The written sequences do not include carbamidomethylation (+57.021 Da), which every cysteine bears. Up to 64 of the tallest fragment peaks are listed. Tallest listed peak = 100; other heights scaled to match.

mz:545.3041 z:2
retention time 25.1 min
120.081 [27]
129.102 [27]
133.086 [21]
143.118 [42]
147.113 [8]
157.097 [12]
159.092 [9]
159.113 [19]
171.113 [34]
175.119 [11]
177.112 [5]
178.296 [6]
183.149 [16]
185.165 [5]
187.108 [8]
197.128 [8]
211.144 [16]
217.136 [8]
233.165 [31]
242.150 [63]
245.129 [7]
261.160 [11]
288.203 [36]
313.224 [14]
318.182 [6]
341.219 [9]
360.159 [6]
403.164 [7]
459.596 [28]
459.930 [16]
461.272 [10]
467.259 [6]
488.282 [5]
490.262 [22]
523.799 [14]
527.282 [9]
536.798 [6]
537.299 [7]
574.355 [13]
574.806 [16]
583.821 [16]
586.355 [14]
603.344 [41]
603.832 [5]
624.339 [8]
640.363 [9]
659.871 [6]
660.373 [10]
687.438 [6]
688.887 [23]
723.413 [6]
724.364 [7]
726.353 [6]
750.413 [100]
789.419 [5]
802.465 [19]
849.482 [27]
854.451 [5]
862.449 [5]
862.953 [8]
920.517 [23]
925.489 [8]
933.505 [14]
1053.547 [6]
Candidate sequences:
- (carb)-LMDIIGKEK (0.40)
- something unlisted (0.60)
Peaks accounted for: 129.102 (a1+); 147.113 (y1+); 157.097 (b1+); 403.164 (b3+); 461.272 (y4+); 467.259 (y8++); 574.355 (y5+); 687.438 (y6+); 802.465 (y7+); 933.505 (y8+)

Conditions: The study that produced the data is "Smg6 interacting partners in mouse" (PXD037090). The sample under study is from Mus musculus. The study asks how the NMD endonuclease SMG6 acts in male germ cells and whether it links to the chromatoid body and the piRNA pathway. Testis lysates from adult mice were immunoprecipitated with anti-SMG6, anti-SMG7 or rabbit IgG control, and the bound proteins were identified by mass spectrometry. Digestion enzyme: trypsin. Recorded with HCD fragmentation (instrument: LTQ Orbitrap Elite).